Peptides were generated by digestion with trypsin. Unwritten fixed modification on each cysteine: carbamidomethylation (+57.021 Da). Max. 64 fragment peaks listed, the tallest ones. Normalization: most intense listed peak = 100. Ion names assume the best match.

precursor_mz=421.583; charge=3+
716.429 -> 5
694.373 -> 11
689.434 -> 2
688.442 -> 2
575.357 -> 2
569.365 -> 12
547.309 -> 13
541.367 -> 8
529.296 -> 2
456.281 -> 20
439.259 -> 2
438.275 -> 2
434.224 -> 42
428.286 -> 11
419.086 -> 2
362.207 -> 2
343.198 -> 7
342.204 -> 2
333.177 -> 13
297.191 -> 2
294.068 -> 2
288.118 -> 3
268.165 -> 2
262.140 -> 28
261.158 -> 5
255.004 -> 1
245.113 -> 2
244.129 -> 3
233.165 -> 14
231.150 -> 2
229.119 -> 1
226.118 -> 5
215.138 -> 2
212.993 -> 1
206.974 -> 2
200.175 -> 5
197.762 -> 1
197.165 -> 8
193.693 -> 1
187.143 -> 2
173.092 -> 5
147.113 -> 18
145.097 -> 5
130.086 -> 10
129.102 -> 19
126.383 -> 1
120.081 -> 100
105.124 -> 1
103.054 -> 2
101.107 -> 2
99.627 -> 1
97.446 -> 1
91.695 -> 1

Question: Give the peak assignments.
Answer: 101.107 is a1 | 120.081 is imm F | 129.102 is y1-H2O | 130.086 is y1-NH3 | 145.097 is internal TA-CO | 147.113 is y1 | 173.092 is internal TA | 187.143 is internal IT-CO | 200.175 is a2 | 215.138 is internal IT | 229.119 is internal DI | 233.165 is internal IF-CO | 244.129 is y2-H2O | 245.113 is y2-NH3 | 261.158 is internal IF | 262.140 is y2 | 288.118 is internal TAD | 333.177 is y3 | 342.204 is internal DII | 343.198 is b3 | 362.207 is internal FIT | 428.286 is a4 | 434.224 is y4 | 438.275 is b4-H2O | 439.259 is b4-NH3 | 456.281 is b4 | 529.296 is y5-H2O | 541.367 is a5 | 547.309 is y5 | 569.365 is b5 | 688.442 is a6 | 694.373 is y6 | 716.429 is b6

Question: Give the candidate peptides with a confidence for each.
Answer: KVDIIFITADK, 99%

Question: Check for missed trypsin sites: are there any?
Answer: The count is 1, after K1.

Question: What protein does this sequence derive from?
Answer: ATP synthase gamma chain (atpG, P56082, Helicobacter pylori), residues 83 to 93.

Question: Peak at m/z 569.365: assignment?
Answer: You are looking at b5 at m/z 569.365, which corresponds to the first 5 residues (KVDII), charge 1+.

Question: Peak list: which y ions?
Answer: y1, y2, y3, y4, y5 and y6.